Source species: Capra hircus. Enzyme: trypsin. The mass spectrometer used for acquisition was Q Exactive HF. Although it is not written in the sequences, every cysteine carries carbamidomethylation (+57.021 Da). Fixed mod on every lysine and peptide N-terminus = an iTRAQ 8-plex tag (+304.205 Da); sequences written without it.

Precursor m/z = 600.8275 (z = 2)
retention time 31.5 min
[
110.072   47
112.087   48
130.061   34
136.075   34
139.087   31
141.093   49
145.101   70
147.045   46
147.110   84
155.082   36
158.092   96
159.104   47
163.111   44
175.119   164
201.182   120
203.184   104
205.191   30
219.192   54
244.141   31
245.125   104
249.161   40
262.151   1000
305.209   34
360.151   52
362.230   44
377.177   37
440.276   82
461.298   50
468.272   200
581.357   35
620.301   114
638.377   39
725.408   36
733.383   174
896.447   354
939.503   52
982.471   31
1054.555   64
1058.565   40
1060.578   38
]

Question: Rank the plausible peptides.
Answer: YLGSVDSR
Certainty: 99%

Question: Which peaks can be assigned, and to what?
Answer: 112.087 = immonium R-NH3 | 136.075 = immonium Y | 158.092 = y1-NH3+ | 175.119 = y1+ | 244.141 = y2-H2O+ | 245.125 = y2-NH3+ | 262.151 = y2+ | 305.209 = intact tag | 360.151 = y3-NH3+ | 377.177 = y3+ | 440.276 = a1+ | 468.272 = b1+ | 581.357 = b2+ | 620.301 = y6+ | 638.377 = b3+ | 725.408 = b4+ | 733.383 = y7+ | 939.503 = b6+

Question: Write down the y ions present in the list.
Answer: y1, y2, y3, y6 and y7.

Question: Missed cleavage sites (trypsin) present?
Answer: It has none.

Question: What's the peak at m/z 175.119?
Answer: The peak at m/z 175.119 comes from y1+, that is, the last residue (R), charge 1+.

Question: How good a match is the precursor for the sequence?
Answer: The calculated value is m/z 600.8299, and the resulting error is -4.0 ppm.